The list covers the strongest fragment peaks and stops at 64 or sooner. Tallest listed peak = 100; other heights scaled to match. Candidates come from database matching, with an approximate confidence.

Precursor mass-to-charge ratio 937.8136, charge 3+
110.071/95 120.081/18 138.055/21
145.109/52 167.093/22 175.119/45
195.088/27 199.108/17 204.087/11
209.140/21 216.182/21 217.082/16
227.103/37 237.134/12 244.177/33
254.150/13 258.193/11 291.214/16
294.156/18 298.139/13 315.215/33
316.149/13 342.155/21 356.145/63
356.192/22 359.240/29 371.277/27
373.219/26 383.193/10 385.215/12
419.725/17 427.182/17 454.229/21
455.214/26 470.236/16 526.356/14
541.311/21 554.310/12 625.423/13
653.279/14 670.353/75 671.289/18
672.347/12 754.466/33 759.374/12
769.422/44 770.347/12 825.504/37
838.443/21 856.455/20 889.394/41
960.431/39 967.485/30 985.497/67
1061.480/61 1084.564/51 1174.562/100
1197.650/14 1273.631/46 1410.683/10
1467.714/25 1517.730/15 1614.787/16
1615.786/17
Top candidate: [+144.1021]-VAPEEVSEVIFGHVLTAGC[+57.0215]GQNPTR (confidence 0.99)
Modified residues: an iTRAQ 4-plex tag on the N-terminus and carbamidomethylation on C19 | Molecular formula: C119[13C]3H195N34[15N]O39S | Intensity explained: 80% | Measured neutral mass: 2810.419 Da | Order not shown by the fragments: P3-E4, G18-C19, G20-N22, P23-T24
Assigned peaks:
imm. H 110.071
imm. F 120.081
tag ion 145.109
internal GH-CO 167.093
y1 175.119
internal GH 195.088
internal PT 199.108
internal HV-CO 209.140
a1 216.182
internal SE 217.082
internal PE 227.103
internal HV 237.134
b1 244.177
internal GHV 294.156
internal APE 298.139
b2 315.215
internal EVS 316.149
internal FGH 342.155
internal PEE 356.145
y3-NH3 356.192
y3 373.219
internal APEE 427.182
internal PEEV 455.214
y4-NH3 470.236
b4 541.311
b5 670.353
internal PEEVSE 671.289
y6 672.347
b6 769.422
b7-H2O 838.443
b7 856.455
y8 889.394
y9 960.431
b8-H2O 967.485
b8 985.497
y10 1061.480
b9 1084.564
y11 1174.562
b10 1197.650
y12 1273.631
y13 1410.683
y14 1467.714
y15 1614.787
y15 isotope 1615.786

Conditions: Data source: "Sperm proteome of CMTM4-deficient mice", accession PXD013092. The sample was prepared from Mus musculus. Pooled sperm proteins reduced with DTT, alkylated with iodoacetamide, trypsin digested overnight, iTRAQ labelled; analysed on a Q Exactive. Sample details: material: sperm; itraq mix: Cmtm4 knockout and wild type. Proteolysis: trypsin. Acquired on Q Exactive.